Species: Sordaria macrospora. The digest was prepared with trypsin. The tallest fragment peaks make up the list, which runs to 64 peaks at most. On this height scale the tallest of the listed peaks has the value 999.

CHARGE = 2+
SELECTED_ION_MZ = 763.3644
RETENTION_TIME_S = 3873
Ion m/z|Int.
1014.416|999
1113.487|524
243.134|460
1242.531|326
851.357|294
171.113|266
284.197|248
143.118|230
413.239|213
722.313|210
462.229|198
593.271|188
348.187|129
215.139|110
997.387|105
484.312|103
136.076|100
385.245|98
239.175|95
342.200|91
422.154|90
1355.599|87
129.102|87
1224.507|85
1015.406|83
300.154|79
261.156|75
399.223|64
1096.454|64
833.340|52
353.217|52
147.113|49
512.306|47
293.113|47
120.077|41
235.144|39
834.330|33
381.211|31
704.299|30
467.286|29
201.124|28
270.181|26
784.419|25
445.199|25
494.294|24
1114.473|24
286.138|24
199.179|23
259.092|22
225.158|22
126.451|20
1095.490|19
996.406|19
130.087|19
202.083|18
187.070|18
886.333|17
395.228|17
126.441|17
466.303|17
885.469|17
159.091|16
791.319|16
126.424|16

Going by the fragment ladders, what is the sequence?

With a charge of 2+, the precursor at m/z 763.3644 amounts to 1524.714 Da as a neutral molecule.

y series, C-terminal end first, starting from the mass of water plus a proton (19.018):
y1 147.113: +128.095 = K
y2 261.156: +114.043 = N
y3 348.187: +87.031 = S
y4 462.229: +114.042 = N
y5 593.271: +131.042 = M
y6 722.313: +129.042 = E
y7 851.357: +129.044 = E
y8 1014.416: +163.059 = Y
y9 1113.487: +99.071 = V
y10 1242.531: +129.044 = E
y11 1355.599: +113.068 = L/I
Last y ion to MH+: 170.12 = a gap that fits A + V, or G + L/I (order open)

b ladder, read from the N-terminal end, beginning with a proton (1.007):
b2 171.113: +170.106 = a gap that fits A + V, or G + L/I (order open)
b3 284.197: +113.084 = L/I
b4 413.239: +129.042 = E
b5 512.306: +99.067 = V

What the steps support is {170.106}LEVYEEMNSNK; they leave the rest open. I and L are not distinguished.

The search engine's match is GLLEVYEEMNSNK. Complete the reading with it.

170.106 Da is GL, whose residues add up to 170.106.
Whole peptide: calculated 1524.713 Da, measured 1524.714.

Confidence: 0.99
Ions assigned:
147.113 y1
261.156 y2
348.187 y3
462.229 y4
593.271 y5
722.313 y6
851.357 y7
1014.416 y8
1113.487 y9
1242.531 y10
1355.599 y11
171.113 b2
284.197 b3
413.239 b4
512.306 b5
129.102 y1-H2O
130.087 y1-NH3
445.199 y4-NH3
704.299 y6-H2O
833.340 y7-H2O
834.330 y7-NH3
996.406 y8-H2O
997.387 y8-NH3
1096.454 y9-NH3
1224.507 y10-H2O
395.228 b4-H2O
494.294 b5-H2O
143.118 a2
385.245 a4
484.312 a5
202.083 NS internal
215.139 LE-CO internal
243.134 LE internal
259.092 EE internal
293.113 YE internal
342.200 LEV internal
422.154 YEE internal
136.076 imm(Y)